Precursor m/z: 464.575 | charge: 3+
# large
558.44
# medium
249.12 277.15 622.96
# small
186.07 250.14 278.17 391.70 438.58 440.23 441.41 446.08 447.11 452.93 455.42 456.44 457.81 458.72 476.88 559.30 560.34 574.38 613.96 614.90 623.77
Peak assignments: 441.41 -> y7 2+, 476.88 -> y8 2+, 558.44 -> y9 2+, 622.96 -> y10 2+, 277.15 -> b2, 613.96 -> y10-H2O 2+, 249.12 -> a2
Peptide matches:
- FEYAVAHWLQK	99%
Theoretical neutral mass: 1390.7034 Da; Explained intensity: 80%; Backbone bonds with an ion: 4 of 10; Neutral mass: 1390.703 Da; Order taken from the database: V5-K11

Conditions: Organism: Magallana gigas. Sample conditions: material: gill mitochondria; extract: phosphoprotein-enriched mitochondrial proteins. The peptides come from proteins digested with trypsin. Fragment tolerance: 0.5 m/z.